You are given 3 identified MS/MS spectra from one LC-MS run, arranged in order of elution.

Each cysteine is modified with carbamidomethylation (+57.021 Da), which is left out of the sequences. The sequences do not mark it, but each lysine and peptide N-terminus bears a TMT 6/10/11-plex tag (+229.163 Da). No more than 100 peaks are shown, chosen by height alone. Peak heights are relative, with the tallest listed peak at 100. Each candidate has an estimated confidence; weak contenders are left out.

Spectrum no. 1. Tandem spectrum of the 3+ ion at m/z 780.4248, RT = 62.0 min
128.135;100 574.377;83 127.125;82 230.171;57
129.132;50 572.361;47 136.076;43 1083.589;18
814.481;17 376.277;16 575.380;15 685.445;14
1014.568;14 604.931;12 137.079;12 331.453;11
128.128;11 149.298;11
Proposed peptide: TGLAIEEACYSQVIPTK via the M+1 peak, high
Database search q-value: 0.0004
Ion assignments:
* 127.125 = reporter
* 128.128 = reporter
* 128.135 = reporter
* 129.132 = reporter
* 136.076 = Imm-Y
* 137.079 = Imm-Y M+1
* 230.171 = cleaved tag
* 376.277 = y_1
* 572.361 = b_4
* 574.377 = y_3
* 575.380 = y_3 M+1
* 685.445 = b_5
* 814.481 = b_6
* 1014.568 = b_8

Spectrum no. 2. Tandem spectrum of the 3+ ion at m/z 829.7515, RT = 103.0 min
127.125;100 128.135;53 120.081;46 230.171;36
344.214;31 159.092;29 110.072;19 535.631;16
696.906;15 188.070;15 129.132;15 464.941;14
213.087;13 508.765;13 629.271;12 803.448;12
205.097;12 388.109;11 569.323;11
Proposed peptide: NPQTHLKDPDMVWDFW, high
Error: -5.3 ppm
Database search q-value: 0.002
Ion assignments:
* 110.072 = Imm-H
* 120.081 = Imm-F
* 127.125 = reporter
* 128.135 = reporter
* 129.132 = reporter
* 159.092 = Imm-W
* 205.097 = y_1
* 213.087 = internal DP
* 230.171 = cleaved tag
* 344.214 = b_1
* 569.323 = b_3
* 629.271 = internal PDMVW
* 696.906 = b_8++

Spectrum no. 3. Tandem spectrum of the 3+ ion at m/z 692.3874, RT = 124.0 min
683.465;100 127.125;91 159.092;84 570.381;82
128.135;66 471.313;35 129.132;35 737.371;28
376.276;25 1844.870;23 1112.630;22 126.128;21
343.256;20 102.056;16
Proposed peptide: IQVIWENILDDMK, very high
Error: -6.5 ppm
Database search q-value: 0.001
Ion assignments:
* 102.056 = Imm-E
* 126.128 = reporter
* 127.125 = reporter
* 128.135 = reporter
* 129.132 = reporter
* 159.092 = Imm-W
* 343.256 = b_1
* 376.276 = y_1
* 471.313 = b_2
* 570.381 = b_3
* 683.465 = b_4
* 737.371 = y_4
* 1112.630 = b_7

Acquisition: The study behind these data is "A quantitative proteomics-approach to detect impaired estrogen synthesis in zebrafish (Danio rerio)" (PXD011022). Species sampled: Danio rerio. The sample: material: liver; time: 21 days exposure. Proteins were proteolysed with trypsin. The peptides were measured on Q Exactive.